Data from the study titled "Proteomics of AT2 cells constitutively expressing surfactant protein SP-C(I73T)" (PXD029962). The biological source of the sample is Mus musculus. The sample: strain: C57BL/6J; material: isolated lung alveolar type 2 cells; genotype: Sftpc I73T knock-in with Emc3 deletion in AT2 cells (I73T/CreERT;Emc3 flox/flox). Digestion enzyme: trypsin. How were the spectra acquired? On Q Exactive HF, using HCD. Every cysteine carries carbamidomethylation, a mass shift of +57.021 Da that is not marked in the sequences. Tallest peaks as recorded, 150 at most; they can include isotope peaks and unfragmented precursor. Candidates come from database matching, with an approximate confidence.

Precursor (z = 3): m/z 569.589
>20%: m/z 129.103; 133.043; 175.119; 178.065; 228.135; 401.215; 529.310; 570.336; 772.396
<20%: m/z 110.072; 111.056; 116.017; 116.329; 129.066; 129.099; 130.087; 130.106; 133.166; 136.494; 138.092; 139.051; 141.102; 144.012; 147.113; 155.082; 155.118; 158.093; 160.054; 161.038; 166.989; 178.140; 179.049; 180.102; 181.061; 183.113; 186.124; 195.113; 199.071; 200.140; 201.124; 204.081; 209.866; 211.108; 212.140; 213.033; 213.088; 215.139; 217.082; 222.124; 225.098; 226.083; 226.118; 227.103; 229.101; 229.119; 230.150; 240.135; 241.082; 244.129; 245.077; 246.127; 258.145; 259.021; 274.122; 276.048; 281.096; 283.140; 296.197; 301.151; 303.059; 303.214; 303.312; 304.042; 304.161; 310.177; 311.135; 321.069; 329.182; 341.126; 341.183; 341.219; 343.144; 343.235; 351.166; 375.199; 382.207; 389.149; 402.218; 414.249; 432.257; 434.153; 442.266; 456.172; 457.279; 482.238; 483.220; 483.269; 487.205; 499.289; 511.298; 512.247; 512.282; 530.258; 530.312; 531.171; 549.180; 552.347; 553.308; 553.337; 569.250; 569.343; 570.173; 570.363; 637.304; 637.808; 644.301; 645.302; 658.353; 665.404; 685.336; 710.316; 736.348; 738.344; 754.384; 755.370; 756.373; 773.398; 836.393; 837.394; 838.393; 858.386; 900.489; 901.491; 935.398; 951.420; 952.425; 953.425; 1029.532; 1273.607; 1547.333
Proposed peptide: CCLDEEKNEPERK, 99%
Calculated monoisotopic mass: 1705.7400 Da
Bonds covered: 11 of 12
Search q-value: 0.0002
Source protein: Aldehyde oxidase 3 (Aox3, G3X982)
Protein positions: 182-194
Peak annotations: 129.10 y1-H2O+ | 130.09 y1-NH3+ | 130.11 y1-H2O+ iso1 | 133.04 a1+ | 147.11 y1+ | 303.06 b2-H2O+ | 303.21 y2+ | 321.07 b2+ | 389.15 internal-CLD | 414.25 y3-H2O+ | 432.26 y3+ | 434.15 b3+ | 487.21 internal-LDEE | 511.30 y4-H2O+ | 512.25 internal-EPER | 512.28 y4-NH3+ | 529.31 y4+ | 530.31 y4+ iso1 | 531.17 b4-H2O+ | 549.18 b4+ | 637.30 y10++ | 637.81 y10++ iso1 | 658.35 y5+ | 685.34 y11-NH3++ | 754.38 y6-H2O+ | 755.37 y6-NH3+ | 756.37 y6-NH3+ iso1 | 772.40 y6+ | 773.40 y6+ iso1 | 900.49 y7+ | 901.49 y7+ iso1 | 1029.53 y8+ | 1273.61 y10+